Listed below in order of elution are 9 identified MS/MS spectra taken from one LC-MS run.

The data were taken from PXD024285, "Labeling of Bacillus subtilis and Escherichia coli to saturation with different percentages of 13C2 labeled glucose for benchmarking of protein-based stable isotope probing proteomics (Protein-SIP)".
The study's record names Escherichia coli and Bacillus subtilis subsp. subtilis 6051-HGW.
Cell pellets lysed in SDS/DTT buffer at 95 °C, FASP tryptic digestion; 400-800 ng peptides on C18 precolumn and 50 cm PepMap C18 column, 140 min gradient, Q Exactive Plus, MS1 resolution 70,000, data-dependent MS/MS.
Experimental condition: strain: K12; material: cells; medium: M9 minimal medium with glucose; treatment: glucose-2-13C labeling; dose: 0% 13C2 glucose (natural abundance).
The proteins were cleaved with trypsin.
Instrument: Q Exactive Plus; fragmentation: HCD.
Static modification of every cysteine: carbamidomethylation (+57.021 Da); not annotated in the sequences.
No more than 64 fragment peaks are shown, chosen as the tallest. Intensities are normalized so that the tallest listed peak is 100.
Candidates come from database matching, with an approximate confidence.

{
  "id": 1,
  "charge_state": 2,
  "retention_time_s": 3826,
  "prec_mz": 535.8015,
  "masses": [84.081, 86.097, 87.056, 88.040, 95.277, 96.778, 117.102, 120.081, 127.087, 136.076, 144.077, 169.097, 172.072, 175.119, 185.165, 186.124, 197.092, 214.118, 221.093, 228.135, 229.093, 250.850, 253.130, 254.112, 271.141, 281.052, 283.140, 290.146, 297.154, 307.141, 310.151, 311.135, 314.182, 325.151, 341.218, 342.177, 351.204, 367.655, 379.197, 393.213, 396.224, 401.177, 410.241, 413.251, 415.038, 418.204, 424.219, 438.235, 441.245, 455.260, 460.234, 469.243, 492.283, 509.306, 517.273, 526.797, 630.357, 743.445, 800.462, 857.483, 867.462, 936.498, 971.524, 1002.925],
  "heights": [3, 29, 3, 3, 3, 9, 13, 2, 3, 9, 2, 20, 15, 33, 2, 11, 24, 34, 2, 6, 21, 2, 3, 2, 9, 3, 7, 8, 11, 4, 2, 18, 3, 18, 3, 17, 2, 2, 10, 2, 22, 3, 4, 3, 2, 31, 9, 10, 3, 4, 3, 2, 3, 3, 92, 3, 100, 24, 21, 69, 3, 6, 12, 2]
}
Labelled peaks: 175.119 (y1 +R), 290.146 (y2 +D), 418.204 (y3 +Q), 517.273 (y4 +V), 630.357 (y5 +L), 743.445 (y6 +L), 800.462 (y7 +G), 857.483 (y8 +G), 971.524 (y9 +N), 214.118 (b2 +VN), 271.141 (b3 +G), 441.245 (b5 +GL), 401.177 (y3-NH3), 197.092 (b2-NH3), 253.130 (b3-H2O), 254.112 (b3-NH3), 310.151 (b4-H2O), 311.135 (b4-NH3), 424.219 (b5-NH3), 186.124 (a2), 413.251 (a5), 526.797 (parent-H2O(2+)), 144.077 (int NG-CO), 172.072 (int NG), 228.135 (int VQ), 229.093 (int NGG), 341.218 (int LVQ), 342.177 (int NGGL), 86.097 (imm L/I), 87.056 (imm N), 88.040 (imm D)
Candidate: VNGGLLVQDR, 0.99

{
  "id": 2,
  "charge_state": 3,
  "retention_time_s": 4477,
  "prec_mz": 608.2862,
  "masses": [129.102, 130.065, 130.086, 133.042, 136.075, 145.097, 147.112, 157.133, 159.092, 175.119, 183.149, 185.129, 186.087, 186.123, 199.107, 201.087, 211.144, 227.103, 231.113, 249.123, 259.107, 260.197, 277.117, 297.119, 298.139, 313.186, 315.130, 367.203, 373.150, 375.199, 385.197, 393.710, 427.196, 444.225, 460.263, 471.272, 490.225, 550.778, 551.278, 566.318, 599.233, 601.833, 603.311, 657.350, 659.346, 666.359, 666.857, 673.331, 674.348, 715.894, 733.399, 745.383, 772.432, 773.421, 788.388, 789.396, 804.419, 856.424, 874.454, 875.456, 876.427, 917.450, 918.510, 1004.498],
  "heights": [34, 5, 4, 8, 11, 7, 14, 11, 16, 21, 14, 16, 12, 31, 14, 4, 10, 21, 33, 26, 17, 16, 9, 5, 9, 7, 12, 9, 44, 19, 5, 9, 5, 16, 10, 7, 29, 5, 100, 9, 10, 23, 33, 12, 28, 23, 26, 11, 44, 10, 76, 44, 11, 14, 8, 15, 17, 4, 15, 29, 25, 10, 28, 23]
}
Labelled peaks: 175.119 (y1 +R), 375.199 (y3 +AE), 490.225 (y4 +D), 603.311 (y5 +L), 674.348 (y6 +A), 745.383 (y7 +A), 876.427 (y8 +M), 313.186 (b3 +QAI), 133.042 (imm C(cam))
Candidate: QAITSAGTGCMAALDAER, 0.90

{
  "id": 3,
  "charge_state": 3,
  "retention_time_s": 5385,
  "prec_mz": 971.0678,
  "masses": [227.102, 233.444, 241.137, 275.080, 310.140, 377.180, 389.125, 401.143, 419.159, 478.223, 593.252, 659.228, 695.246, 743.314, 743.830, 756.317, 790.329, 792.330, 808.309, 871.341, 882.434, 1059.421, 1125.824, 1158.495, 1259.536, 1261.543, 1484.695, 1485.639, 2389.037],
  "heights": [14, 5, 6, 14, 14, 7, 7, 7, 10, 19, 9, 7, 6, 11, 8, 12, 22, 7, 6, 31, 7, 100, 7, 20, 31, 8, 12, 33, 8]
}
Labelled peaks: 377.180 (y3 +SDR), 478.223 (y4 +T), 593.252 (y5 +D), 756.317 (y6 +Y), 871.341 (y7 +D), 1059.421 (y9 +ST), 1158.495 (y10 +V), 1259.536 (y11 +T), 1485.639 (y13 +PE), 743.314 (y13(2+)), 695.246 (b6), 790.329 (b7-H2O), 227.102 (int PE), 275.080 (int NC), 389.125 (int NCN)
Candidate: EDGYETIMVNCNPETVSTDYDTSDR, 0.90

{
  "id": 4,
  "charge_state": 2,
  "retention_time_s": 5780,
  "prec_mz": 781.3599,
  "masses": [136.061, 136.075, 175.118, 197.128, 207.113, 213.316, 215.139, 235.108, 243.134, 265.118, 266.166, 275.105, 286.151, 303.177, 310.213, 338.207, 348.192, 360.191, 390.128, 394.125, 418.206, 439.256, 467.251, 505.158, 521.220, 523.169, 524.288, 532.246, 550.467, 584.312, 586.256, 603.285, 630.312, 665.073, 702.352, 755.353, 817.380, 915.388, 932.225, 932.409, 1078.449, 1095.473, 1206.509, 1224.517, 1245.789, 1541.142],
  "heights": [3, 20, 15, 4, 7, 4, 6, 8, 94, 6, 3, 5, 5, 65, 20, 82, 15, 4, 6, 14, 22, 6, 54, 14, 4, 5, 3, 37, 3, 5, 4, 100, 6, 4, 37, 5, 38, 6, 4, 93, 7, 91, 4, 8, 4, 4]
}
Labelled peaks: 175.118 (y1 +R), 303.177 (y2 +Q), 418.206 (y3 +D), 532.246 (y4 +N), 603.285 (y5 +A), 702.352 (y6 +V), 817.380 (y7 +D), 932.409 (y8 +D), 1095.473 (y9 +Y), 1224.517 (y10 +E), 338.207 (b3 +[-17.0265]-QLL), 467.251 (b4 +E), 630.312 (b5 +Y), 286.151 (y2-NH3), 586.256 (y5-NH3), 915.388 (y8-NH3), 1078.449 (y9-NH3), 1206.509 (y10-H2O), 207.113 (b2-H2O), 197.128 (a2), 310.213 (a3), 439.256 (a4), 215.139 (int LE-CO), 243.134 (int LE), 394.125 (int YDD), 521.220 (int LEYD), 523.169 (int EYDD), 136.075 (imm Y)
Candidate: [-17.0265]-QLLEYDDVANDQR, 0.99

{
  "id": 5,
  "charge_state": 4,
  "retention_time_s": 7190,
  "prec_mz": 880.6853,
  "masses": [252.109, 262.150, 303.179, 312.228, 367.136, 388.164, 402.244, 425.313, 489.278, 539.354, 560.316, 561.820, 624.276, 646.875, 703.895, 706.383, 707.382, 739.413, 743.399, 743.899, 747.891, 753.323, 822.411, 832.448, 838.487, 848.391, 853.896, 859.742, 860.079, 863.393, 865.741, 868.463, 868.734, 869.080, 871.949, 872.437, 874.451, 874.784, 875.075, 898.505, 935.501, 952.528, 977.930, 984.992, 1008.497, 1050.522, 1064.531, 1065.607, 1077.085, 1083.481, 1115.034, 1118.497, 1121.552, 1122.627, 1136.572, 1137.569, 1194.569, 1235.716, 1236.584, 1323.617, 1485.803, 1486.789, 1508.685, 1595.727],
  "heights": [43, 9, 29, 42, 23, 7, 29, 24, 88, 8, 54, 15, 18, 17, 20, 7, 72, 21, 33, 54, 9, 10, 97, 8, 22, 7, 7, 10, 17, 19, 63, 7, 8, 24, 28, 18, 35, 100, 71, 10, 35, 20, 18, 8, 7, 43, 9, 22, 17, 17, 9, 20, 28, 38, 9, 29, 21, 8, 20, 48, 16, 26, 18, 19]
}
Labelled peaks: 303.179 (y2 +QR), 402.244 (y3 +V), 489.278 (y4 +S), 560.316 (y5 +A), 707.382 (y6 +F), 822.411 (y7 +D), 935.501 (y8 +L), 1050.522 (y9 +D), 1121.552 (y10 +A), 1236.584 (y11 +D), 1323.617 (y12 +S), 1508.685 (y14 +GQ), 1595.727 (y15 +S), 312.228 (b3 +LVV), 425.313 (b4 +L), 539.354 (b6 +GG), 838.487 (b9 +PAM), 952.528 (b10 +N), 1065.607 (b11 +I), 1122.627 (b12 +G), 1235.716 (b13 +L), 977.930 (y19-NH3(2+))
Candidate: LVVLGGPAMNIGLGGGAASSMASGQSDADLDFASVQR, 0.99

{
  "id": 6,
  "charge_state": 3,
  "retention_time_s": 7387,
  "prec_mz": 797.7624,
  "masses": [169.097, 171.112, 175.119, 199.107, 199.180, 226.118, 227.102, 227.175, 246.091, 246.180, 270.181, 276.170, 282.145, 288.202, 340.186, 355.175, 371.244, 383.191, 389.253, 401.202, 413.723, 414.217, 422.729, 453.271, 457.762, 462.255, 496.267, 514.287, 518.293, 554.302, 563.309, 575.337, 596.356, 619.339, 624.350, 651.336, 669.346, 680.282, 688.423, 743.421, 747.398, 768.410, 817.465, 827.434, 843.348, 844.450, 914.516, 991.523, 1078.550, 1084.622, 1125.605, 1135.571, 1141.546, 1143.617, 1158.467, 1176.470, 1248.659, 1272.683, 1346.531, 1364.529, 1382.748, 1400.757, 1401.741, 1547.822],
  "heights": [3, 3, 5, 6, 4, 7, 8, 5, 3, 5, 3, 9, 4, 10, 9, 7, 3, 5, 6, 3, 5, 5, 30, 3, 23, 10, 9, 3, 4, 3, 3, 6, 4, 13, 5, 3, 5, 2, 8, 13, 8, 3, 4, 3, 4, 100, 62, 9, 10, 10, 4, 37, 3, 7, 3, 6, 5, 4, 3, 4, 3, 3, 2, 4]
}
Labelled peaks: 175.119 (y1 +R), 288.202 (y2 +I), 518.293 (y4 +TE), 619.339 (y5 +T), 747.398 (y6 +Q), 844.450 (y7 +P), 422.729 (y7(2+)), 991.523 (y8 +F), 496.267 (y8(2+)), 1078.550 (y9 +S), 1135.571 (y10 +G), 1248.659 (y11 +I), 276.170 (b2 +FK), 389.253 (b3 +L), 743.421 (b6 +PAW), 1143.617 (b10), 1400.757 (b13 +IGS), 1547.822 (b14 +F), 413.723 (y7-H2O(2+)), 414.217 (y7-NH3(2+)), 371.244 (b3-H2O), 462.255 (b8-H2O(2+)), 1125.605 (b10-H2O), 563.309 (b10-H2O(2+)), 1382.748 (b13-H2O), 169.097 (int PA), 171.112 (int IG), 199.107 (int PT), 226.118 (int PQ), 355.175 (int PAW), 401.202 (int PTTT), 514.287 (int PTTTI)
Candidate: FKLPAWPTTTIGSFPQTTEIR, 0.99

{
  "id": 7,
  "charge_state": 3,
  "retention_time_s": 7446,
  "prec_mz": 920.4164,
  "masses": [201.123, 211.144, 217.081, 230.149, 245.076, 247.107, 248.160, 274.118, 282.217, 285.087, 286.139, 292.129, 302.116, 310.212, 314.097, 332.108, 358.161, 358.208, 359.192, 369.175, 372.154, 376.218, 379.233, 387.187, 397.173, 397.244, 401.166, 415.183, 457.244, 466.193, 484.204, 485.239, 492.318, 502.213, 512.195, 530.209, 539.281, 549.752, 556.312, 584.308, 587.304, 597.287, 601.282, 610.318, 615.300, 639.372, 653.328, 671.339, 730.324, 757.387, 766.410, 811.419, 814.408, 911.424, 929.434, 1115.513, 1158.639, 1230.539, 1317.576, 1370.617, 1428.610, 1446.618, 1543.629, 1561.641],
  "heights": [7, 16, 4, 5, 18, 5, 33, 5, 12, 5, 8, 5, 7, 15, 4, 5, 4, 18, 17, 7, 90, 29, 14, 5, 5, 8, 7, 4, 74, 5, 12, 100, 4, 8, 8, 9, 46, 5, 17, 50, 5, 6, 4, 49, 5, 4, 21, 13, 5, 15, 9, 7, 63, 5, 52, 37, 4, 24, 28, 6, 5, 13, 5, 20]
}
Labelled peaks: 248.160 (y2 +TK), 376.218 (y3 +Q), 539.281 (y4 +Y), 610.318 (y5 +A), 757.387 (y6 +F), 814.408 (y7 +G), 929.434 (y8 +D), 1115.513 (y9 +W), 1230.539 (y10 +D), 1317.576 (y11 +S), 1446.618 (y12 +E), 1561.641 (y13 +D), 372.154 (b3 +[-17.0265]-QYP), 485.239 (b4 +I), 584.308 (b5 +V), 671.339 (b6 +S), 230.149 (y2-H2O), 358.208 (y3-H2O), 359.192 (y3-NH3), 911.424 (y8-H2O), 549.752 (y9-NH3(2+)), 1428.610 (y12-H2O), 1543.629 (y13-H2O), 653.328 (b6-H2O), 766.410 (b7-H2O), 247.107 (a2), 457.244 (a4), 556.312 (a5), 201.123 (int SI), 211.144 (int PI), 217.081 (int ES), 245.076 (int ED), 286.139 (int DGL), 292.129 (int YQ), 310.212 (int PIV), 314.097 (int DES-H2O), 332.108 (int DES), 358.161 (int IED), 397.244 (int PIVS), 401.166 (int DGLD), 415.183 (int IEDG), 639.372 (int PIVSIE)
Candidate: [-17.0265]-QYPIVSIEDGLDESDWDGFAYQTK, 0.99

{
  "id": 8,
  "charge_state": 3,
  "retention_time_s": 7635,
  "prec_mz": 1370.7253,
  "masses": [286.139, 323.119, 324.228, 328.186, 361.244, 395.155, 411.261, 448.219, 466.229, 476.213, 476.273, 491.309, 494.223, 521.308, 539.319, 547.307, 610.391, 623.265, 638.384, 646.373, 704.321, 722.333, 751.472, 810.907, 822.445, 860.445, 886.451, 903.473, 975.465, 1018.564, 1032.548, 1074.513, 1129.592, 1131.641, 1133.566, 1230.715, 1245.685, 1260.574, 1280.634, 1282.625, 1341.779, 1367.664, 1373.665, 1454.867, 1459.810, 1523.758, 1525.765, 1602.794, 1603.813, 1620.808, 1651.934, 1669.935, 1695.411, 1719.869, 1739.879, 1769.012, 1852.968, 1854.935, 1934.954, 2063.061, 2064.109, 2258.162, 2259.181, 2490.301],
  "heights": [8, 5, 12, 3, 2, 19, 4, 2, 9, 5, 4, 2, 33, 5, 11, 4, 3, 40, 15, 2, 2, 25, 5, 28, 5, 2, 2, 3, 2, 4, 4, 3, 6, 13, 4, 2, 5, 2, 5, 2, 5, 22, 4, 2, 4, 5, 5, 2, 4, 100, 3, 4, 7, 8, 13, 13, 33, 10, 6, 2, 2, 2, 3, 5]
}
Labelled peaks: 361.244 (y3 +LTK), 476.273 (y4 +D), 547.307 (y5 +A), 646.373 (y6 +V), 903.473 (y8 +QE), 1133.566 (y10 +TE), 1280.634 (y11 +F), 1367.664 (y12 +S), 1523.758 (y14 +GV), 1620.808 (y15 +P), 810.907 (y15(2+)), 1719.869 (y16 +V), 860.445 (y16(2+)), 1934.954 (y18 +SQ), 2258.162 (y21 +PLL), 1129.592 (y21(2+)), 395.155 (b4), 494.223 (b5 +V), 623.265 (b6 +E), 722.333 (b7 +V), 1282.625 (b13), 1525.765 (b16 +SGV), 1739.879 (b18 +TI), 1852.968 (b19 +L), 1245.685 (b25(2+)), 886.451 (y8-NH3), 1602.794 (y15-H2O), 476.213 (b5-H2O), 704.321 (b7-H2O), 466.229 (a5), 286.139 (int GEV), 324.228 (int ILP), 328.186 (int VEV), 411.261 (int PLLS), 539.319 (int PLLSQ), 638.384 (int PLLSQV), 2259.181 (y21+i)
Candidate: [-17.0265]-QPGEVEVPVIGGHSGVTILPLLSQVPGVSFTEQEVADLTK, 0.99

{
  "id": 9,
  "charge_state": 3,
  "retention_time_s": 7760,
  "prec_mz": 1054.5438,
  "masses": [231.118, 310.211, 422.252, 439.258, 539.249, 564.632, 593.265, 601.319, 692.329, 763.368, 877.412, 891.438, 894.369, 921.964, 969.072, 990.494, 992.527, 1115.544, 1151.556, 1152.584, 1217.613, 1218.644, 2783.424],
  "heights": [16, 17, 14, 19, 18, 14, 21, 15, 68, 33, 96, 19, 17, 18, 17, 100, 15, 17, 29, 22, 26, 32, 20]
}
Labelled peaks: 692.329 (y6), 763.368 (y7 +A), 877.412 (y8 +N), 990.494 (y9 +L), 1217.613 (y11 +NL), 539.249 (b4), 1151.556 (b11), 310.211 (int LPV), 439.258 (int PVIE)
Candidate: FLYDTNVGAGLPVIENLQNLLNAGDELMK, 0.90